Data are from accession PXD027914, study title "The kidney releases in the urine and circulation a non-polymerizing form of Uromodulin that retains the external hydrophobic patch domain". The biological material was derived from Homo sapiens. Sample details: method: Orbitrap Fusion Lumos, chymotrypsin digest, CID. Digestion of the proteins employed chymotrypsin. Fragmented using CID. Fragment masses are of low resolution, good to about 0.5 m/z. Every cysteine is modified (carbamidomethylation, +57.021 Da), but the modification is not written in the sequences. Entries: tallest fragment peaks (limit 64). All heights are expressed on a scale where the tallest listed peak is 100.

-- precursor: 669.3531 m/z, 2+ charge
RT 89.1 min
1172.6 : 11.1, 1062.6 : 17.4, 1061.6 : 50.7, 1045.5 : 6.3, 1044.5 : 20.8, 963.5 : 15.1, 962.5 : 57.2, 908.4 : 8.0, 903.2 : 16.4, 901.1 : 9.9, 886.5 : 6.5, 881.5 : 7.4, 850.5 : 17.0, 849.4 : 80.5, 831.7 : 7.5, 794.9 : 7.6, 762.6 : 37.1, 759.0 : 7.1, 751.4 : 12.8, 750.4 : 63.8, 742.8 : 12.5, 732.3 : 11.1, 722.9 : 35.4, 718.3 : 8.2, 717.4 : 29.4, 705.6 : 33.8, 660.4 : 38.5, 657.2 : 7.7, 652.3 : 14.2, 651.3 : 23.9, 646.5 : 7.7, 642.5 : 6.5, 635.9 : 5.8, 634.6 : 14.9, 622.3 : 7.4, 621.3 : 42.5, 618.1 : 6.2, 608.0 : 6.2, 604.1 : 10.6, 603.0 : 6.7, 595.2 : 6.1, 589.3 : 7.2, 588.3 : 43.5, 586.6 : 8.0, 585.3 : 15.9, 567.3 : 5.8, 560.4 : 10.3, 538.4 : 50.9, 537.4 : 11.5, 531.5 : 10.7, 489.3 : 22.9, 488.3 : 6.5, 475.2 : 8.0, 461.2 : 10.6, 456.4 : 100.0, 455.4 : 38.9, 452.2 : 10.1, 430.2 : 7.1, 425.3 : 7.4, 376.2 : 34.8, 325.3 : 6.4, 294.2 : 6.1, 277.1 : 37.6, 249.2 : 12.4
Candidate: FEVIVEPTEKF
Estimated confidence: very strong
Modifications: none
Chemical formula: C64H96N12O19
Monoisotopic mass: 1336.6915 Da
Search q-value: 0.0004
Source protein: Complement C3 (C3, P01024)
Cleavage: one end was not made by the enzyme
Stretches of unproven order: F1-E2, P7-E9
Fragment annotation:
- 294.2: y2
- 621.3: y5
- 750.4: y6
- 849.4: y7
- 425.3: y7++
- 962.5: y8
- 1061.6: y9
- 531.5: y9++
- 277.1: b2
- 376.2: b3
- 489.3: b4
- 588.3: b5
- 717.4: b6
- 1044.5: b9
- 1172.6: b10
- 732.3: y6-H2O
- 249.2: a2
- 461.2: a4
- 560.4: a5
- 660.4: precursor-H2O++
- 589.3: b5 13C
- 622.3: y5 13C
- 718.3: b6 13C
- 751.4: y6 13C
- 850.5: y7 13C
- 963.5: y8 13C
- 1045.5: b9 13C
- 1062.6: y9 13C